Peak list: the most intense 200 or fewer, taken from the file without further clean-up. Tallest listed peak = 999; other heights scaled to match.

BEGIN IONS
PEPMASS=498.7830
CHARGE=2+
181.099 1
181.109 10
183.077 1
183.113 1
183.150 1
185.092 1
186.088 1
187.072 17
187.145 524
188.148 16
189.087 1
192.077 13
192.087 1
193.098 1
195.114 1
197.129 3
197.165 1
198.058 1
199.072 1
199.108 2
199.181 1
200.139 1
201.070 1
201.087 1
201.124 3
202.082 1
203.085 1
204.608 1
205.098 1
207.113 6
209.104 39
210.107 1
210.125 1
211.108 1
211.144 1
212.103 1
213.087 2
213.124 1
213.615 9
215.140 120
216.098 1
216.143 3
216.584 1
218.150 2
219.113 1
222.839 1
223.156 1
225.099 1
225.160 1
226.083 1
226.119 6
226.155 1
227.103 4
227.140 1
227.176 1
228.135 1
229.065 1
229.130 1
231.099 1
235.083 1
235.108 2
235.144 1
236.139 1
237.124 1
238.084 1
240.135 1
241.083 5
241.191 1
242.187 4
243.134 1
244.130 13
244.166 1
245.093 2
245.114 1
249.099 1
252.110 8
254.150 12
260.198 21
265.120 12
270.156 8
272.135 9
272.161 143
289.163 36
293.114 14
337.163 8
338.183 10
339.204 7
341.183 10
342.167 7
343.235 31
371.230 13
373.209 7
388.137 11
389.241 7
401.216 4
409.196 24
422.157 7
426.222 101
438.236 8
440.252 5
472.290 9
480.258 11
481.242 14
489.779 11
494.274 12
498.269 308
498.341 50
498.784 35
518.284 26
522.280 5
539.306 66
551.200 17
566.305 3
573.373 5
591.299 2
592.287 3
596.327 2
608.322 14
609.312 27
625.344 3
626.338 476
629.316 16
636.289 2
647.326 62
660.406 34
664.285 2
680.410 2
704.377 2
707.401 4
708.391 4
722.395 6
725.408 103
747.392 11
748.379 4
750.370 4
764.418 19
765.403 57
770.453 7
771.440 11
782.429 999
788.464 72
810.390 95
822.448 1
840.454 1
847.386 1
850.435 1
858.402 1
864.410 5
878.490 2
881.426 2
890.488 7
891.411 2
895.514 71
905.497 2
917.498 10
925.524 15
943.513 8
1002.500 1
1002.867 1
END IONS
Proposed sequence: TLGVSIHNR
Match confidence: very strong, 99%
Mods: none
Monoisotopic mass: 995.5512 Da
Matched intensity: 72%
From protein: Nucleoporin NUP82 (NUP82, P40368)
Specificity: one end was not made by the enzyme
Fragment matches:
289.163	y2+
426.222	y3+
539.306	y4+
270.156	y4++
626.338	y5+
725.408	y6+
782.429	y7+
895.514	y8+
215.140	b2+
272.161	b3+
371.230	b4+
822.448	b8+
272.135	y2-NH3+
409.196	y3-NH3+
522.280	y4-NH3+
609.312	y5-NH3+
707.401	y6-H2O+
764.418	y7-H2O+
765.403	y7-NH3+
878.490	y8-NH3+
197.129	b2-H2O+
254.150	b3-H2O+
440.252	b5-H2O+
187.145	a2+
244.166	a3+
343.235	a4+
489.779	precursor-H2O++
498.784	precursor++
183.113	int(SI-H2O)
201.124	int(SI)
226.119	int(GVS-H2O)
244.130	int(GVS)
252.110	int(HN)
338.183	int(SIH)
188.148	a2+ iso1
216.143	b2+ iso1

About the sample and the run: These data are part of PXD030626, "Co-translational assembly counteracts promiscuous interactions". The sample was sourced from Saccharomyces cerevisiae. The sample: material: affinity pull-down eluate. Digestion enzyme: trypsin. Instrument | Orbitrap Fusion Lumos. The peak lists were processed by MaxQuant, which moves fragments of known charge to their 1+ m/z.